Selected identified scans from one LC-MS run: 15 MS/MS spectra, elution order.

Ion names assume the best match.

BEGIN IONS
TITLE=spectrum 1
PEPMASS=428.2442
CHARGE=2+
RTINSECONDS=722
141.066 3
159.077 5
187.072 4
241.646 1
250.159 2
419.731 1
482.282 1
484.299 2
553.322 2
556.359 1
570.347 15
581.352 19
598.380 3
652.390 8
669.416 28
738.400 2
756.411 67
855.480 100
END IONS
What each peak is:
159.077,a2
187.072,b2
419.731,precursor-17^2+
484.299,y4-17
581.352,y5-17
598.380,y5
652.390,y6-17
669.416,y6
738.400,b7
855.480,precursor
Best match: GEAPARRV
Match confidence: highly likely
Modifications: none
Precursor error: +1.9 ppm
Matched intensity: 65%

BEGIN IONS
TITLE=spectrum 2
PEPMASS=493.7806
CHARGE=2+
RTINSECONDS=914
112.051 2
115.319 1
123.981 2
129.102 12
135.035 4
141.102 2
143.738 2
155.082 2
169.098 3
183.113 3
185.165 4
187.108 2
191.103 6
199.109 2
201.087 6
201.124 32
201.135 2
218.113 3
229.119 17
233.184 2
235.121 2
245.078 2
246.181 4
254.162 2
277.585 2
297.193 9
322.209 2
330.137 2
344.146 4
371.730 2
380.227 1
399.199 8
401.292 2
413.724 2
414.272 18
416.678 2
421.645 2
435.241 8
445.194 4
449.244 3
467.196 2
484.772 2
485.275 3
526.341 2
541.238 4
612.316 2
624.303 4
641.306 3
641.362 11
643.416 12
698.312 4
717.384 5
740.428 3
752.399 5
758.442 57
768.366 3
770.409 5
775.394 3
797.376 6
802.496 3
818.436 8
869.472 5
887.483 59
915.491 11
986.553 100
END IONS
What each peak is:
141.102,PA-28 internal
169.098,PA internal
201.124,a2
229.119,b2
245.078,ED internal
246.181,y2
297.193,KPA internal
322.209,y6^2+
344.146,b3
414.272,y4
435.241,b8^2+
445.194,b4
484.772,precursor-18^2+
643.416,y6
740.428,y7-18
758.442,y7
869.472,b8
887.483,y8
986.553,precursor
Best match: VEDTKPAKV
Match confidence: almost certain
Modifications: none
Precursor error: +2.3 ppm
Matched intensity: 67%

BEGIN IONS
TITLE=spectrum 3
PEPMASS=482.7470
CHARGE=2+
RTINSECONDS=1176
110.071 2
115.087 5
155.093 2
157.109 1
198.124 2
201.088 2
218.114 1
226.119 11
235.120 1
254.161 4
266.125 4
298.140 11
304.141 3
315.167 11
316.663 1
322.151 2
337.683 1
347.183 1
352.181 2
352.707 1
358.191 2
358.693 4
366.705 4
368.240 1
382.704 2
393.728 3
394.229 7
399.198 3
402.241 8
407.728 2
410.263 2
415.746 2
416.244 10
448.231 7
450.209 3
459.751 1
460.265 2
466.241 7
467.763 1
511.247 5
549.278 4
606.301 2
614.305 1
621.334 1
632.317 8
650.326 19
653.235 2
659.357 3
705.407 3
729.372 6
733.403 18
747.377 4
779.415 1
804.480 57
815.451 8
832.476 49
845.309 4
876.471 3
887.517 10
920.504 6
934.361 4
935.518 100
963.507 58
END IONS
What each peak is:
110.071,immonium H
201.088,y2-17
218.114,y2
298.140,y3-17
304.141,b3-18
315.167,y3
316.663,b6-18^2+
322.151,b3
450.209,b4
549.278,b5
632.317,b6-18
650.326,b6
729.372,b7-18
747.377,b7
Best match: SPHQVTPQA
Match confidence: highly likely
Modifications: none
Precursor error: +2.1 ppm
Matched intensity: 15%

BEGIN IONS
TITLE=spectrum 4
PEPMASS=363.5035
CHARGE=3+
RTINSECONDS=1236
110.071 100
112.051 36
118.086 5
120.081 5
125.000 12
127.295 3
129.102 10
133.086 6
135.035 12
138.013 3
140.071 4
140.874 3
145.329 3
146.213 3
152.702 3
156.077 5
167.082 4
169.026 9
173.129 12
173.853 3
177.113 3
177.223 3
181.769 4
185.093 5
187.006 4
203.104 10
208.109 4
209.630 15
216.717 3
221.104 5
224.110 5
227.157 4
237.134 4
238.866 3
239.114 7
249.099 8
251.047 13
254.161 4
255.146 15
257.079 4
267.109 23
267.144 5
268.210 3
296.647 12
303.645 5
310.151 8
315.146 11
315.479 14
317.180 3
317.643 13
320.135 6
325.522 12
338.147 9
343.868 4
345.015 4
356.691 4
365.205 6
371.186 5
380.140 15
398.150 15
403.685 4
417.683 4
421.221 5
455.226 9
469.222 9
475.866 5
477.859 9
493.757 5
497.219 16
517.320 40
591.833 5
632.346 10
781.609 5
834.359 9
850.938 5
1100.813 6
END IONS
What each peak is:
110.071,immonium H
118.086,y1
237.134,y2-18
239.114,a2
249.099,b2-18
255.146,y2
267.109,b2
296.647,y5^2+
317.643,b5^2+
320.135,HAE-18 internal
338.147,HAE internal
380.140,b3-18
398.150,b3
417.683,b7^2+
455.226,y4
469.222,a4
497.219,b4
834.359,b7
Best match: HEMVHAEHV
Match confidence: almost certain
Modifications: none
Precursor error: +1.6 ppm
Matched intensity: 41%

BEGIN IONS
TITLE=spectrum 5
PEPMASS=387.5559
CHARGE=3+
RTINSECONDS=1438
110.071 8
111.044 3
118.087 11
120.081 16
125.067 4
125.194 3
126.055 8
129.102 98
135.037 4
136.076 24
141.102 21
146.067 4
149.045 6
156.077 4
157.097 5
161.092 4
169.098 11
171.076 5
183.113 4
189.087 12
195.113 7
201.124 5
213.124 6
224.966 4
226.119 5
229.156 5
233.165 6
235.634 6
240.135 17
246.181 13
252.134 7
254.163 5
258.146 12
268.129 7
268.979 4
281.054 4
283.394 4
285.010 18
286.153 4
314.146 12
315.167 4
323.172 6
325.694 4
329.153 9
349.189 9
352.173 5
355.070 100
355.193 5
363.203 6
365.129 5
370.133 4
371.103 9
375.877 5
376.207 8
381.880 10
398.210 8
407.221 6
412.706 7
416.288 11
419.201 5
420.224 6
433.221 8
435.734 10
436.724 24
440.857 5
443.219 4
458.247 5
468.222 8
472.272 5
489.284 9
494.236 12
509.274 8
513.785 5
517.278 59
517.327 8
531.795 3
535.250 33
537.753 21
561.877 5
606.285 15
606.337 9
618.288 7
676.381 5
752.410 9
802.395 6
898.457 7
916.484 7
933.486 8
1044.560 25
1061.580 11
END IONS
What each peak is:
118.087,y1
229.156,y2-17
240.135,b2-18
246.181,y2
258.146,b2
381.880,precursor-17^3+
416.288,y4
458.247,b8^2+
513.785,b9-17^2+
802.395,b7
898.457,b8-17
Best match: KEKEETGLKV
Match confidence: highly likely
Modifications: none
Precursor error: +0.9 ppm
Matched intensity: 11%

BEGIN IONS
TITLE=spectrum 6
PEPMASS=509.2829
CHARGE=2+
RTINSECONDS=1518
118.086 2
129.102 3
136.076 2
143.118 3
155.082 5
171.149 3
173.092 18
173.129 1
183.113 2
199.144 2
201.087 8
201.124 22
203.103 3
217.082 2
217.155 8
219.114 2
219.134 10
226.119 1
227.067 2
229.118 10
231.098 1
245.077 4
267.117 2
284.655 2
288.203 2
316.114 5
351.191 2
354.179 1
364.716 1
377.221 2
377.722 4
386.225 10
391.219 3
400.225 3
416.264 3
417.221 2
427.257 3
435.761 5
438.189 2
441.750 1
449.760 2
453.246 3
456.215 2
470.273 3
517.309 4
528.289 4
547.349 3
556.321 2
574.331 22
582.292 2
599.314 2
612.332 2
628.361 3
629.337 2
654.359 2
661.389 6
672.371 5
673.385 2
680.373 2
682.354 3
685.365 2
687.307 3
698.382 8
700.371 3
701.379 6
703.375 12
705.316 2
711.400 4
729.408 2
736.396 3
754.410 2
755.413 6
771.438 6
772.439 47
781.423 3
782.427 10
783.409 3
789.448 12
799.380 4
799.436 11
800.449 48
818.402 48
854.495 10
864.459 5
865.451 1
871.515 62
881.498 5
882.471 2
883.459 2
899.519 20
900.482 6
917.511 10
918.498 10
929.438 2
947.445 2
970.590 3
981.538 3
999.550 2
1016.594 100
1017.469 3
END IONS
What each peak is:
118.086,y1
201.124,a2
219.134,y2
229.118,b2
386.225,y7-18^2+
391.219,b7-18^2+
400.225,b7^2+
547.349,y5
582.292,b5-17
599.314,b5
661.389,y6
680.373,b6-18
698.382,b6
771.438,y7-18
781.423,b7-18
789.448,y7
799.436,b7
882.471,b8-18
883.459,b8-17
900.482,b8
918.498,y8
Best match: VEQNKVTTV
Match confidence: almost certain
Modifications: none
Precursor error: +1.0 ppm
Matched intensity: 18%
Probably co-isolated: AEDEGTQRL/2 at m/z 509.74, with b2 201.087, y2 288.203, b3 316.114, y3 416.264, y4 517.309, y5 574.331, y6 703.375, y7 818.402, y8 947.445

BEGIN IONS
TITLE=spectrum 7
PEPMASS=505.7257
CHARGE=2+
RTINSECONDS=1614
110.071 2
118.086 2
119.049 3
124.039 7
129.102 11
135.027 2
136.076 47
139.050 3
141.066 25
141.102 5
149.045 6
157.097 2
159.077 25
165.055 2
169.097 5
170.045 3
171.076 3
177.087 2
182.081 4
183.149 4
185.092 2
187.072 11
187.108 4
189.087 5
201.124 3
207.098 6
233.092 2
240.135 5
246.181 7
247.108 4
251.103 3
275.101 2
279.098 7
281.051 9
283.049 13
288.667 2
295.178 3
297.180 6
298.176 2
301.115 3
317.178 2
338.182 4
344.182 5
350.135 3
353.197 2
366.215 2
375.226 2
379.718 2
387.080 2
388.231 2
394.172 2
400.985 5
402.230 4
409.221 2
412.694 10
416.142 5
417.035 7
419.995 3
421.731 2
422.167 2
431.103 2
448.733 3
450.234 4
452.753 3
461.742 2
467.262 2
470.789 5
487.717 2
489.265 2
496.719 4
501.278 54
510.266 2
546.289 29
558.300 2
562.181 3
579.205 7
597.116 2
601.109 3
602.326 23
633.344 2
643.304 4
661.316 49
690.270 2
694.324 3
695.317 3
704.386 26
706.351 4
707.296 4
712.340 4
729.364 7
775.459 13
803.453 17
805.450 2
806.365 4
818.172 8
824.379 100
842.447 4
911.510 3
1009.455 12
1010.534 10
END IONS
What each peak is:
118.086,y1
136.076,immonium Y
159.077,a2
187.072,b2
246.181,y2
301.115,GNE internal
350.135,b3
375.226,y3
412.694,y7^2+
416.142,DGNE internal
489.265,y4
496.719,precursor-18^2+
546.289,y5
643.304,y6-18
661.316,y6
806.365,y7-18
824.379,y7
Best match: GEYDGNEKV
Match confidence: almost certain
Modifications: none
Precursor error: +1.6 ppm
Matched intensity: 40%

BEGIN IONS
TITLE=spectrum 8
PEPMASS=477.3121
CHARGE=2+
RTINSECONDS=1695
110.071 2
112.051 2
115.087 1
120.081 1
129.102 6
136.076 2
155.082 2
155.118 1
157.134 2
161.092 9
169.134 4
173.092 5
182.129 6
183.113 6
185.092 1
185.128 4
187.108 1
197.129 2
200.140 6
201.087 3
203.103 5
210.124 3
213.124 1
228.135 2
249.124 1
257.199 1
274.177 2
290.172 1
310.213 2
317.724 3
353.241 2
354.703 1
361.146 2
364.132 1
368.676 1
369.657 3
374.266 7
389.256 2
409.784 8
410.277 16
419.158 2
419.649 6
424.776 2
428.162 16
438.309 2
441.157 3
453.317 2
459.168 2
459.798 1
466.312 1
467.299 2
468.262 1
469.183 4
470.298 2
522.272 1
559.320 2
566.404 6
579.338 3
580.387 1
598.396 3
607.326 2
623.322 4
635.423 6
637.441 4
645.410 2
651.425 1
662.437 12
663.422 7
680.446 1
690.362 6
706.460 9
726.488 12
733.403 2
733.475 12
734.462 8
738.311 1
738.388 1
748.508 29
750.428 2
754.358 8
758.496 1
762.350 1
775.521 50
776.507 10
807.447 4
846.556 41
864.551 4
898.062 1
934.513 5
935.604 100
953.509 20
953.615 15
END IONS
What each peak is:
161.092,y2
200.140,a2
210.124,b2-18
228.135,b2
274.177,y3
310.213,PVI internal
438.309,KPVI internal
453.317,VKKP internal
466.312,b4-18
467.299,b4-17
470.298,y5
598.396,y6
662.437,b6-18
663.422,b6-17
680.446,b6
726.488,y7
775.521,b7-18
776.507,b7-17
846.556,b8-18
953.615,precursor
Best match: QVKKPVIAA
Match confidence: almost certain
Modifications: none
Precursor error: +2.8 ppm
Matched intensity: 32%

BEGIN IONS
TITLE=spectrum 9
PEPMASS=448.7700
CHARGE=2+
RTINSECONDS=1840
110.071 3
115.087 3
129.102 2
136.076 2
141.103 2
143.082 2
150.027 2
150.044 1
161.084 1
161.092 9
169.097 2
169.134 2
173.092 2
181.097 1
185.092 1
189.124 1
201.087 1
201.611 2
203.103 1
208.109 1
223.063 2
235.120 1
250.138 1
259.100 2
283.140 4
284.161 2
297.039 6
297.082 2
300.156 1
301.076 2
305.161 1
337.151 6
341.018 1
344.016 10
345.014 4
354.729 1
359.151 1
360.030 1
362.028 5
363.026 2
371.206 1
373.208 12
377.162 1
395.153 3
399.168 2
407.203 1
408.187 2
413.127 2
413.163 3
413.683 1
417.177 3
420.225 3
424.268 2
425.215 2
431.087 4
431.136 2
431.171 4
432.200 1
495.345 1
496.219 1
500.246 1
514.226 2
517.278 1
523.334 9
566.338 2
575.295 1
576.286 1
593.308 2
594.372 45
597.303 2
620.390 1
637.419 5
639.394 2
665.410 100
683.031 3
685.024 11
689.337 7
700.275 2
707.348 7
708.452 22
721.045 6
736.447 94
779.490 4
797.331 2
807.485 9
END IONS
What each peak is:
143.082,y2-18
161.092,y2
495.345,a5
523.334,b5
594.372,b6
637.419,a7
665.410,b7
708.452,a8
736.447,b8
779.490,a9
807.485,b9
Best match: RPGVLAAAAA
Match confidence: almost certain
Modifications: none
Precursor error: +1.7 ppm
Matched intensity: 61%

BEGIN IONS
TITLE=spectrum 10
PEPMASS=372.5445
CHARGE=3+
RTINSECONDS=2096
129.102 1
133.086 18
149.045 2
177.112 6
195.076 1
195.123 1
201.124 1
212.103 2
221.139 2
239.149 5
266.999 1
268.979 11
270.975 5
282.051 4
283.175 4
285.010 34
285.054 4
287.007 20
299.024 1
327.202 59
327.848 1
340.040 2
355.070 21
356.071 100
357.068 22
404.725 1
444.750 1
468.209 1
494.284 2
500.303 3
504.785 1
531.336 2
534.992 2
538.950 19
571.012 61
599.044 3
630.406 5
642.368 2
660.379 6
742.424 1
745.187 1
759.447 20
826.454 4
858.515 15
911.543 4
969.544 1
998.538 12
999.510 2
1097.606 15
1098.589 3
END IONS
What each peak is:
468.209,b4-18
494.284,y8^2+
630.406,y5
742.424,y6-17
759.447,y6
858.515,y7
969.544,y8-18
998.538,b8
Best match: QEVEISRRV
Match confidence: highly likely
Modifications: none
Precursor error: +2.0 ppm
Matched intensity: 11%

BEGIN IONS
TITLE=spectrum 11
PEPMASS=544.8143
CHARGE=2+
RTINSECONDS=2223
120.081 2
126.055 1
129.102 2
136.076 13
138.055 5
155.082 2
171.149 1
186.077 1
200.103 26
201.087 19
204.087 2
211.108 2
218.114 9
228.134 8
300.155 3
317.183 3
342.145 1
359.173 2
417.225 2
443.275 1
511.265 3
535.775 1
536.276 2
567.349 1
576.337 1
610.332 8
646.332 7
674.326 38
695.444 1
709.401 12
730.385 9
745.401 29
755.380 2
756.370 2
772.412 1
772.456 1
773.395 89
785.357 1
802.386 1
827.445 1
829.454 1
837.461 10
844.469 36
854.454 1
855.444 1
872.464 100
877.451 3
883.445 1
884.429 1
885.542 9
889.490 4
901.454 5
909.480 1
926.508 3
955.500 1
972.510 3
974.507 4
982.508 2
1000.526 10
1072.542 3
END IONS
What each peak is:
300.155,b3-17
317.183,b3
646.332,a6
674.326,b6
745.401,a7
755.380,b7-18
756.370,b7-17
772.456,y7
773.395,b7
844.469,a8
854.454,b8-18
855.444,b8-17
872.464,b8
Best match: KTSEEVVVVV
Match confidence: highly likely
Modifications: none
Precursor error: +1.4 ppm
Matched intensity: 61%

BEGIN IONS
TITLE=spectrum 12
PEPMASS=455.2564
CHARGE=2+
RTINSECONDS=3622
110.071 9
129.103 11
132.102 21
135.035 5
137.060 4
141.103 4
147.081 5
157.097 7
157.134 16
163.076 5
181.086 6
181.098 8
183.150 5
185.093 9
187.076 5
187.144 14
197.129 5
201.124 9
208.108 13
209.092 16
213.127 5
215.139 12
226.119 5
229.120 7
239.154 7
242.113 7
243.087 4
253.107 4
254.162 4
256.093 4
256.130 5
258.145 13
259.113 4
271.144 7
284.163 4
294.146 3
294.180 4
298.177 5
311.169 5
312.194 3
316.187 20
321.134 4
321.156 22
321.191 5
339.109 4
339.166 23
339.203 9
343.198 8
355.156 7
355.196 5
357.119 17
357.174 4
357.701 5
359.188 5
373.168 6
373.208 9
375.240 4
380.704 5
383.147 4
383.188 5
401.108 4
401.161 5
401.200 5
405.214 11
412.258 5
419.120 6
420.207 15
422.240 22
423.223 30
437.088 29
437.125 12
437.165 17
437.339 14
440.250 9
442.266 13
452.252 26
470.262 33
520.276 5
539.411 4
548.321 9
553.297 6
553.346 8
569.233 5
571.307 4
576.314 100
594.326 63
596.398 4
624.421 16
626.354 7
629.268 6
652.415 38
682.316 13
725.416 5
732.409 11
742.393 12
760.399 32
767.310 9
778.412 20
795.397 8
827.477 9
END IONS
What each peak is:
132.102,y1
157.097,PS-28 internal
185.093,PS internal
187.144,IT-28 internal
197.129,IT-18 internal
201.124,y2-18
208.108,b2-18
209.092,b2-17
215.139,IT internal
226.119,b2
242.113,GPS internal
256.130,TPG internal
294.180,PIT-18 internal
298.177,y3-18
312.194,PIT internal
316.187,y3
321.191,b3-18
339.166,PGPS internal
339.203,b3
355.196,y4-18
373.208,y4
412.258,a4
422.240,b4-18
423.223,b4-17
440.250,b4
452.252,y5-18
470.262,y5
520.276,b5-17
553.297,y6-18
571.307,y6
576.314,b6-18
594.326,b6
760.399,b8-18
778.412,b8
Best match: QPITPGPSI
Match confidence: almost certain
Modifications: none
Precursor error: +1.7 ppm
Matched intensity: 51%

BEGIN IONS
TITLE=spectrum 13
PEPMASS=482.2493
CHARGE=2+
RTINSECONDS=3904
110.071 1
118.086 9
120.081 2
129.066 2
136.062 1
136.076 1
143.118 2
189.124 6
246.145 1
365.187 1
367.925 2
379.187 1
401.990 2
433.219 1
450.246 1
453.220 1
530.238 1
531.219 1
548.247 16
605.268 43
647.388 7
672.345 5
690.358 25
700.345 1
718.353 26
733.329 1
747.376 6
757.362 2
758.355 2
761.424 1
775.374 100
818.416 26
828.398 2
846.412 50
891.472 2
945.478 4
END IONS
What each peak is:
118.086,y1
120.081,immonium F
129.066,GA internal
189.124,y2
246.145,y3
379.187,b7-18^2+
433.219,b3
530.238,b4-18
531.219,b4-17
548.247,b4
605.268,b5
690.358,a6
700.345,b6-18
718.353,b6
747.376,a7
757.362,b7-18
758.355,b7-17
775.374,b7
818.416,a8
828.398,b8-18
846.412,b8
Best match: REFDGIGAV
Match confidence: almost certain
Modifications: none
Precursor error: +2.0 ppm
Matched intensity: 91%

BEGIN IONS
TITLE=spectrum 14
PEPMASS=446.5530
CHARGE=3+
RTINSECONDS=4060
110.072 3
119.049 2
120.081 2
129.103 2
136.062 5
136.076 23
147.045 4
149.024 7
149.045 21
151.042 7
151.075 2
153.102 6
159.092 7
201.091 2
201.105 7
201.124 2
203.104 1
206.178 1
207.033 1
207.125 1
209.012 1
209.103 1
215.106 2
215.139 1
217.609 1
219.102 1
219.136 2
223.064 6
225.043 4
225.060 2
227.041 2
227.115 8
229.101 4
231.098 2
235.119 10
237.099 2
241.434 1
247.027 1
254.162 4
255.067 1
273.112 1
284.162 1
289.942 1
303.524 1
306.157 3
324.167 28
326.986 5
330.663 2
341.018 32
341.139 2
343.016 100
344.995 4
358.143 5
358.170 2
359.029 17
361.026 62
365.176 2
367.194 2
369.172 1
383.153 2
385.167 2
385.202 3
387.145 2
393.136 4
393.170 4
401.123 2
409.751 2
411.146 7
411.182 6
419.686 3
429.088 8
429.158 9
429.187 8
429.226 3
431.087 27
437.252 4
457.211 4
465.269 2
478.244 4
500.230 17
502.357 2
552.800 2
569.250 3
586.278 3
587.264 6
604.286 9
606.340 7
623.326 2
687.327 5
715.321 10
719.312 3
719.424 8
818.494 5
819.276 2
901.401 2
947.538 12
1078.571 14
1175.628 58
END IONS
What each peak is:
110.072,immonium H
159.092,immonium W
209.103,y2-18
227.115,y2
254.162,b2
306.157,y3-18
324.167,y3
367.194,b3-18
385.202,b3
437.252,y4
500.230,b4
569.250,b5-18
587.264,b5
623.326,y5
687.327,a6
715.321,b6
901.401,b7
Best match: RPMDSQWIPHA
Match confidence: highly likely
Modifications: none
Precursor error: +1.9 ppm
Matched intensity: 15%

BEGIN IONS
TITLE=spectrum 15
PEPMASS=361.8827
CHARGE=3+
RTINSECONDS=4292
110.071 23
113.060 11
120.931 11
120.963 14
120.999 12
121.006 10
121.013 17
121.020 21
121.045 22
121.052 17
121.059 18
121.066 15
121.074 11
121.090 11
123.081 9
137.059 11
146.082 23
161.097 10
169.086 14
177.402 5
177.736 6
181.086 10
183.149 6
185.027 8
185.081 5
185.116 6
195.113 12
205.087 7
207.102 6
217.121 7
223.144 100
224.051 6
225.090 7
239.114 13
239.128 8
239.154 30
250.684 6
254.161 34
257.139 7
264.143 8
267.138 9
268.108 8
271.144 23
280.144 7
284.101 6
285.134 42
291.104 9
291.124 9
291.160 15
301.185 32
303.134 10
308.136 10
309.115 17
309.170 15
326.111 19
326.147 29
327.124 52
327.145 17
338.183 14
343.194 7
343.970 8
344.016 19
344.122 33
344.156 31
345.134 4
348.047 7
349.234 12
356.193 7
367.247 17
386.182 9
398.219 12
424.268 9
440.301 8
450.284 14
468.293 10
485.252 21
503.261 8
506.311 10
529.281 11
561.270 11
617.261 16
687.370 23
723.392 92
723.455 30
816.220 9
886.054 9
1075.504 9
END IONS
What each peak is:
110.071,immonium H
254.161,b2
338.183,y3-18
349.234,b3-18
356.193,y3
367.247,b3
440.301,a4
450.284,b4-18
468.293,b4
485.252,y4-18
503.261,y4
Best match: RPLTLFHTV
Match confidence: highly likely
Modifications: none
Precursor error: +2.4 ppm
Matched intensity: 12%

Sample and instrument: Organism: Homo sapiens. The sample: material: primary tumor tissue (large intestine); clinical group: mucinous adenocarcinoma; extract: HLA class I peptides (W6/32 immunoprecipitation). These are peptides measured without any protease digest. The data come from Orbitrap Ascend.